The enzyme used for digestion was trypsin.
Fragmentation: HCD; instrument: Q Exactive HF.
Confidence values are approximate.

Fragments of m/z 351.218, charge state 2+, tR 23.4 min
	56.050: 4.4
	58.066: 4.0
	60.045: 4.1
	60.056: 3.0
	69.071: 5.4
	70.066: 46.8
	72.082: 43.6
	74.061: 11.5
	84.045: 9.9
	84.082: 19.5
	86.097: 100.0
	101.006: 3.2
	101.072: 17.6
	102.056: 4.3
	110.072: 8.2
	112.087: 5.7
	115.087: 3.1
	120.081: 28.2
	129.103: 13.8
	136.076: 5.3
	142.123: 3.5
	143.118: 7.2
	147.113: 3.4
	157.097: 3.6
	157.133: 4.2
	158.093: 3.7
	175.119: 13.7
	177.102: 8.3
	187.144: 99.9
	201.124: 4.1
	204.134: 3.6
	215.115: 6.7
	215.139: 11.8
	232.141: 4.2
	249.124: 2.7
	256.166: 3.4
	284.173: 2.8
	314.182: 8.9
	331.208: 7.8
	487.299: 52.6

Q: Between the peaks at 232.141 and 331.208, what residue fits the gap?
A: Delta = 99.067; match: valine (V) (residue mass 99.068).

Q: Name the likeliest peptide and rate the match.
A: TIGVVGR (high, 90%)

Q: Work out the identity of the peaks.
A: imm(V) 72.08; a1 74.06; imm(L/I) 86.10; imm(R-NH3) 112.09; internal GV-CO 129.10; internal GV 157.10; y1-NH3 158.09; y1 175.12; a2 187.14; y2-NH3 215.12; b2 215.14; y2 232.14; internal GVV 256.17; y3-NH3 314.18; y3 331.21; y5 487.30